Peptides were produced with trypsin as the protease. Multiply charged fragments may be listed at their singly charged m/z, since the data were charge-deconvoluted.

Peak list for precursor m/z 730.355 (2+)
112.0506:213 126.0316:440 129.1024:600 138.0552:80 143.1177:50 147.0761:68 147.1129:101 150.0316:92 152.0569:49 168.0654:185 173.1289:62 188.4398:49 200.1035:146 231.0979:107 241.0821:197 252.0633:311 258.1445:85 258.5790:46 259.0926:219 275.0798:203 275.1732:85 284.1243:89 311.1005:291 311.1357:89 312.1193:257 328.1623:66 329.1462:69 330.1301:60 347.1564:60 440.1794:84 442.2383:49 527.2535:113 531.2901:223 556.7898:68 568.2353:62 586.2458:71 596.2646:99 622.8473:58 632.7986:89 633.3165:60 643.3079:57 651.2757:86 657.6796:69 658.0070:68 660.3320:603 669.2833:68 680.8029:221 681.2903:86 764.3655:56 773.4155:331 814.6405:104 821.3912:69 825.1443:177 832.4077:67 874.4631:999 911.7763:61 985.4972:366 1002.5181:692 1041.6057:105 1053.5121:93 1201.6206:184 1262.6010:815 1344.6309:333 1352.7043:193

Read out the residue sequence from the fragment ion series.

A precursor at m/z 730.355 with charge 2+ means a neutral mass of 1458.695 Da.

y ladder (C-terminus first), start = water + proton (19.018):
y1 147.1129: +128.0951 = K
y2 275.1732: +128.0603 = Q
y4 531.2901: +256.1169 = a gap consistent with Q + Q
y5 660.3320: +129.0419 = E
y6 773.4155: +113.0835 = L/I
y7 874.4631: +101.0476 = T
y8 1002.5181: +128.0550 = Q
y10 1201.6206: +199.1025 = a gap (could be A + Q, in either order)
Going from the last y ion to the whole peptide (MH+): 258.08 = a gap consistent with E + E

b ladder, read from the N-terminal end, beginning with a proton (1.007):
b2 259.0926: +258.0853 = a gap consistent with E + E
b3 330.1301: +71.0375 = A
b5 586.2458: +256.1157 = a gap consistent with Q + Q

Joining the ladders at b 330.1301 and y 1002.5181: 128.06 = Q

Partial sequence: [258.0853 Da]AQQTLE[256.1169 Da]QK. L is written for L/I.

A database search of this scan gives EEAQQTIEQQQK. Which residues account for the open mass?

Gap 258.0853 -> EE (258.085)
Gap 256.1169 -> QQ (256.117)
Total: 1458.695 Da calculated, 1458.695 Da from the precursor.

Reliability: 99%
Peak assignments: 147.1129 -> y1, 275.1732 -> y2, 531.2901 -> y4, 660.3320 -> y5, 773.4155 -> y6, 874.4631 -> y7, 1002.5181 -> y8, 1201.6206 -> y10, 259.0926 -> b2, 330.1301 -> b3, 586.2458 -> b5, 129.1024 -> y1-H2O, 258.1445 -> y2-NH3, 643.3079 -> y5-NH3, 985.4972 -> y8-NH3, 556.7898 -> y9-H2O²⁺, 241.0821 -> b2-H2O, 312.1193 -> b3-H2O, 440.1794 -> b4-H2O, 568.2353 -> b5-H2O, 669.2833 -> b6-H2O, 231.0979 -> a2, 200.1035 -> int AQ, 311.1357 -> int EAQ-H2O, 328.1623 -> int AQQ, 329.1462 -> int EAQ